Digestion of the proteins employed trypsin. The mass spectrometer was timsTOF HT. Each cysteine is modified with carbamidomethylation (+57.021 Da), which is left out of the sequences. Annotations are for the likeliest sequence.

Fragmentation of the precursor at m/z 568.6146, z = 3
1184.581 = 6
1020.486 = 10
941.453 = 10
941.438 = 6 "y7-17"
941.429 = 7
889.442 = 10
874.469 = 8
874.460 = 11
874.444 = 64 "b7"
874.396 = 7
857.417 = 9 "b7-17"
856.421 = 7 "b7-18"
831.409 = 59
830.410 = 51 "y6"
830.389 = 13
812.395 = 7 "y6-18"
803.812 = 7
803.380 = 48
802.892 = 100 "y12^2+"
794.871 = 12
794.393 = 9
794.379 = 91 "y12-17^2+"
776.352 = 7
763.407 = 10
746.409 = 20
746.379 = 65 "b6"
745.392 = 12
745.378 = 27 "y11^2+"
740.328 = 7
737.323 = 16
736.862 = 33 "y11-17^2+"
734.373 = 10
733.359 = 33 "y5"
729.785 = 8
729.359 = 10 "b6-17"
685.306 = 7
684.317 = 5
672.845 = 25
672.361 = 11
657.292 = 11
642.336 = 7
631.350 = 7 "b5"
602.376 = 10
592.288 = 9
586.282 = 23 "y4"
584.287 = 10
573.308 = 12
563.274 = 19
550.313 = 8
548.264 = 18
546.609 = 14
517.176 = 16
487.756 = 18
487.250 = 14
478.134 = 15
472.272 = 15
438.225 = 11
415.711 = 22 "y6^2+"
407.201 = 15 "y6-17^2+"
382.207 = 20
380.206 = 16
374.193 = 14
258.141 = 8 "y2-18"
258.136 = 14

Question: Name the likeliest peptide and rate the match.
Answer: VDFRLDQPFYFEK, probability 99%

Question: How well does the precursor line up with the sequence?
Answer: Compared with the calculated m/z (568.6191), the error amounts to -7.9 ppm.

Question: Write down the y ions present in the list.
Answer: y4, y5, y6, y11 and y12.

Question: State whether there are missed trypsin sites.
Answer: The enzyme failed to cut after R4, giving a count of 1.